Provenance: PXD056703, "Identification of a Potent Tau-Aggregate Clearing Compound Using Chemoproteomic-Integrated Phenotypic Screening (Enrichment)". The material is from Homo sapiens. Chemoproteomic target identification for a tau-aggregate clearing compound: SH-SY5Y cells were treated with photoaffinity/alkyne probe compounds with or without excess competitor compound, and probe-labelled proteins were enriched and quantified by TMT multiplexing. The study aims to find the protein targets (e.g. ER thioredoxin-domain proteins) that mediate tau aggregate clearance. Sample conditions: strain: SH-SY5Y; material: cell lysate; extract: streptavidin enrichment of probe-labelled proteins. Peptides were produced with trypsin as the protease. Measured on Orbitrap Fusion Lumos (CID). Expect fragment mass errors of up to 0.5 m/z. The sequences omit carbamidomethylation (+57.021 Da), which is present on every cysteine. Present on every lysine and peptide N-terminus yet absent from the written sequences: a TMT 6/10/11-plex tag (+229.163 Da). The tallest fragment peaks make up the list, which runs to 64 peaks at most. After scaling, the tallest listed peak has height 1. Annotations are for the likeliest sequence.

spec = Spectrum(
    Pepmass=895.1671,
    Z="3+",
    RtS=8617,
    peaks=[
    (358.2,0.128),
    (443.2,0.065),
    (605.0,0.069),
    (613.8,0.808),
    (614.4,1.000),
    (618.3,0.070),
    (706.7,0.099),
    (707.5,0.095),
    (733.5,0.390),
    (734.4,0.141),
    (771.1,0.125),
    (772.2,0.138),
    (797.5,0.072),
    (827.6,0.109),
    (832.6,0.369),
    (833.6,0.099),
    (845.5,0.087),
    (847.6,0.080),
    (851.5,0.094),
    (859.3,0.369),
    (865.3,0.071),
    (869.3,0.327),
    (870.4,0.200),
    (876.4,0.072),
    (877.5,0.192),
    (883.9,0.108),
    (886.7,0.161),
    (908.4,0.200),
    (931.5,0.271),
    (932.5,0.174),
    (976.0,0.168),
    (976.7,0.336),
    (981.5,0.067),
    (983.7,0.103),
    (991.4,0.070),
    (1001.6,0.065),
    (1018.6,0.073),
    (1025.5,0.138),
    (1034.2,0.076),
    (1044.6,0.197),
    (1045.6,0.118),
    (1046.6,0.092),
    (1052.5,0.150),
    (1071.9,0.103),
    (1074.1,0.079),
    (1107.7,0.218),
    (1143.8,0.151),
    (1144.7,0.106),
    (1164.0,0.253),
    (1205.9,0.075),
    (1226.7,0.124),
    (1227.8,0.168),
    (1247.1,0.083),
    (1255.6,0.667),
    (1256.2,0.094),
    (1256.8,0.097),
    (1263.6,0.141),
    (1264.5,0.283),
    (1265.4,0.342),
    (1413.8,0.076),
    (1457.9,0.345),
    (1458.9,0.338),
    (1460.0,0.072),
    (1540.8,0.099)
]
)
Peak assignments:
| m/z | ion |
|---|---|
| 772.2 | y6 |
| 869.3 | y7 |
| 1226.7 | y8 |
| 613.8 | y8++ |
| 1540.8 | y11 |
| 771.1 | y11++ |
| 976.0 | y15++ |
| 1164.0 | y18++ |
| 358.2 | b1 |
| 618.3 | b3 |
| 733.5 | b4 |
| 832.6 | b5 |
| 931.5 | b6 |
| 1044.6 | b7 |
| 1143.8 | b8 |
| 1457.9 | b11 |
| 908.4 | b12++ |
| 1074.1 | b15++ |
| 1255.6 | b18++ |
| 851.5 | y7-H2O |
| 991.4 | b14-H2O++ |
| 443.2 | a2 |
| 734.4 | b4 isotope |
| 833.6 | b5 isotope |
| 870.4 | y7 isotope |
| 932.5 | b6 isotope |
| 1045.6 | b7 isotope |
| 1144.7 | b8 isotope |
| 1458.9 | b11 isotope |
Likeliest peptide: QLFDVVIVQADKPSFFTDR, probability 99%
Molecular formula: C119[13C]8H197N27[15N]2O34
Cleavages seen: 12 of 18
Protein match: 5'-nucleotidase domain-containing protein 2 (NT5DC2, Q9H857)
Species: Homo sapiens
Order not shown by the fragments: L2-F3, Q9-D11, S14-F15, F16-D18